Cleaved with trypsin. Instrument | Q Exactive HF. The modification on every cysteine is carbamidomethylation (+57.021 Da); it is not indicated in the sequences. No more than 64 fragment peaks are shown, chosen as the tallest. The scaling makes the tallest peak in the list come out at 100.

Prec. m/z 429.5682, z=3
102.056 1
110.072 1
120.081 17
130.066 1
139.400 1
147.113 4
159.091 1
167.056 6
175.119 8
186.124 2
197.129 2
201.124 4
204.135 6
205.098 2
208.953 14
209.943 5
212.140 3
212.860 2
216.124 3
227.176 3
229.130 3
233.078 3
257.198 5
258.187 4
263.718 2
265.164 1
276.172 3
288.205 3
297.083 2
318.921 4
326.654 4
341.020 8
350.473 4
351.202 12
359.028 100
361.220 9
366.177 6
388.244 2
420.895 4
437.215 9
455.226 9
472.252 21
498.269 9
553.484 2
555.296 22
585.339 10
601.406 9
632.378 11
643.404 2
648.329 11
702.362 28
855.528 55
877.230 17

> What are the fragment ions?
120.081 = immonium F, 147.113 = y1, 186.124 = b2, 204.135 = y2, 351.202 = y3, 455.226 = b5-NH3, 472.252 = b5, 498.269 = y4, 555.296 = y5, 585.339 = b6, 702.362 = y6

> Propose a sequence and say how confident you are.
#1 KGSAQIFGFFGK 99%

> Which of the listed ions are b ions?
b2, b5 and b6.

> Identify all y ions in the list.
y1, y2, y3, y4, y5 and y6.

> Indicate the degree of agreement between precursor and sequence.
A theoretical m/z of 429.5679 puts the error at +0.7 ppm.

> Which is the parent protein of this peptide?
NAD(P)-binding domain-containing protein (CHLRE_06g269050v5, A0A2K3DN68), residues 479 to 490.